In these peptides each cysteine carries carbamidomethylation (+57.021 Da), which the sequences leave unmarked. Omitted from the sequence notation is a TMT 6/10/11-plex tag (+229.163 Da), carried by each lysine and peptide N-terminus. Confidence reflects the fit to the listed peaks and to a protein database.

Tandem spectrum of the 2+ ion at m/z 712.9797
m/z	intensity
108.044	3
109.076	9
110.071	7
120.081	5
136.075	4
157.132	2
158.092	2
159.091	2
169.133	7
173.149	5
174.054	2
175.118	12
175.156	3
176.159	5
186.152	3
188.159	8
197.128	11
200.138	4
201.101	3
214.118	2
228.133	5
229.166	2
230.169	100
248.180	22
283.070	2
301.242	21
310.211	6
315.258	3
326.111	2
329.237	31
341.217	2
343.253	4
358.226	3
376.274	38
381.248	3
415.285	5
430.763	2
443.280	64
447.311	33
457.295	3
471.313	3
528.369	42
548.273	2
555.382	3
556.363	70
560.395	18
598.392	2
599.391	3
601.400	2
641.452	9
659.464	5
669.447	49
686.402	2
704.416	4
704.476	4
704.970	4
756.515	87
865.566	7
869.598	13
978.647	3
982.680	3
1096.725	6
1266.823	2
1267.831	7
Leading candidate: VNIIPVIAK [99%]
Modifications: only the fixed ones; Calculated mass: 1423.9532 Da; Precursor error: -5.9 ppm; Backbone bonds with an ion: 8 of 8; Order not fixed by the main ion series: none
Peak identities:
- y1 +K, 376.27
- y2 +A, 447.31
- y3 +I, 560.40
- y4 +V, 659.46
- y5 +P, 756.52
- y6 +I, 869.60
- y7 +I, 982.68
- y8 +N, 1096.73
- b1 +V, 329.24
- b2 +N, 443.28
- b3 +I, 556.36
- b4 +I, 669.45
- b6 +PV, 865.57
- b7 +I, 978.65
- y4-H2O, 641.45
- a1, 301.24
- a2, 415.29
- a3, 528.37
- int PV-CO, 169.13
- int PV, 197.13
- int NI-CO, 200.14
- int NI, 228.13
- int IPV, 310.21
- int NII, 341.22
- int PVIA, 381.25
- cleaved tag, 230.17

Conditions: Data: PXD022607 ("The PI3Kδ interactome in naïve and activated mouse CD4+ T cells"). Sample organism: Mus musculus. Conditions of this sample: material: CD4+ T cell blasts; extract: streptavidin affinity purification; mixed: p110δ-AviTag vs control pull-down, unstimulated vs TCR-stimulated. Cleaved with trypsin. The measurements used Q Exactive Plus as the mass spectrometer and HCD for fragmentation.